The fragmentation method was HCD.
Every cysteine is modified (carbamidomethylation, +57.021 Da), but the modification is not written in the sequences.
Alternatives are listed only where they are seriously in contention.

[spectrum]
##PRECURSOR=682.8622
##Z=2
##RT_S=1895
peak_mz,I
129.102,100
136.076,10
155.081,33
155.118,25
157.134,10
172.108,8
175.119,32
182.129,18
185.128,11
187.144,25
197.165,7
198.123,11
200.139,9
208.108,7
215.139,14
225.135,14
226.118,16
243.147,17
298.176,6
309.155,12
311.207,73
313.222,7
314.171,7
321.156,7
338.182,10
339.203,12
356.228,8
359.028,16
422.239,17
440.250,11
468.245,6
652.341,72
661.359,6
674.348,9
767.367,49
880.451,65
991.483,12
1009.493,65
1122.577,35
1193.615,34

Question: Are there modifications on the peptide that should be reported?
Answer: Yes. Modification list: carbamylation on the N-terminus.

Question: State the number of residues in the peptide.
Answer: 11 residues in total.

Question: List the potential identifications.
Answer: {"[Carbamyl]-KALELDSNLYR": "99%"}

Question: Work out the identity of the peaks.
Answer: 175.119 y1; 338.182 y2; 652.341 y5; 767.367 y6; 880.451 y7; 1009.493 y8; 1122.577 y9; 1193.615 y10; 172.108 b1; 243.147 b2; 356.228 b3; 321.156 y2-NH3; 991.483 y8-H2O; 225.135 b2-H2O; 226.118 b2-NH3; 339.203 b3-NH3; 468.245 b4-NH3; 674.348 precursor-NH3++; 157.134 int. AL-CO; 185.128 int. AL; 314.171 int. ALE; 136.076 immonium Y

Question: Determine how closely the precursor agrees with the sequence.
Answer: A theoretical m/z of 682.8621 puts the error at +0.2 ppm.

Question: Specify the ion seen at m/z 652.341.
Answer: For m/z 652.341, the assignment is y5: the last 5 residues (SNLYR), charge 1+.